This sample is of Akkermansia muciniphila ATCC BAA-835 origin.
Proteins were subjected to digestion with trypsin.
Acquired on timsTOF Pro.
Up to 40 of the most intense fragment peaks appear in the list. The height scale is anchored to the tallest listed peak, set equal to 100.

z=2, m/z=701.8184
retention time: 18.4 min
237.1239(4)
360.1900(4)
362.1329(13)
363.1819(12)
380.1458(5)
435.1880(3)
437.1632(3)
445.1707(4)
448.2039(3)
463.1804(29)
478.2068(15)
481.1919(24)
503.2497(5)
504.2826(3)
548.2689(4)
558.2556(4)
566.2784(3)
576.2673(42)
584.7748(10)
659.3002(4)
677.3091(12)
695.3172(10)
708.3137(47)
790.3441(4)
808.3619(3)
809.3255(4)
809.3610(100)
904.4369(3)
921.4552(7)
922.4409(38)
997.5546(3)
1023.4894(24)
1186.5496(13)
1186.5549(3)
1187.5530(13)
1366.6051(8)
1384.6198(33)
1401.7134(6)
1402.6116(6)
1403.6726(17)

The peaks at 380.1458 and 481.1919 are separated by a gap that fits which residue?
The distance between the peaks is 101.0461, which fits the residue mass of threonine (T), 101.0477.

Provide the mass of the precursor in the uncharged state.
In daltons, 1401.622, from (m/z − 1.00728) × 2.

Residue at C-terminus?
R = arginine.

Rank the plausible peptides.
DTYTLTMVDGMR (prob. 0.99)

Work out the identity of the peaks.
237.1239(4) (n/a)
360.1900(4) (n/a)
362.1329(13) (b3-H2O)
363.1819(12) (y3)
380.1458(5) (b3)
435.1880(3) (n/a)
437.1632(3) (n/a)
445.1707(4) (n/a)
448.2039(3) (n/a)
463.1804(29) (b4-H2O)
478.2068(15) (y4)
481.1919(24) (b4)
503.2497(5) (y9-H2O(2+))
504.2826(3) (n/a)
548.2689(4) (n/a)
558.2556(4) (n/a)
566.2784(3) (n/a)
576.2673(42) (b5-H2O)
584.7748(10) (y10-H2O(2+))
659.3002(4) (n/a)
677.3091(12) (b6-H2O)
695.3172(10) (b6)
708.3137(47) (y6)
790.3441(4) (n/a)
808.3619(3) (b7-H2O)
809.3255(4) (n/a)
809.3610(100) (y7)
904.4369(3) (y8-H2O)
921.4552(7) (n/a)
922.4409(38) (y8)
997.5546(3) (n/a)
1023.4894(24) (y9)
1186.5496(13) (n/a)
1186.5549(3) (y10)
1187.5530(13) (n/a)
1366.6051(8) (n/a)
1384.6198(33) (n/a)
1401.7134(6) (n/a)
1402.6116(6) (n/a)
1403.6726(17) (n/a)

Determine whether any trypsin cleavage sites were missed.
Count: 0.

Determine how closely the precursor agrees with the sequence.
The computed m/z is 701.8207; the error is therefore -3.3 ppm.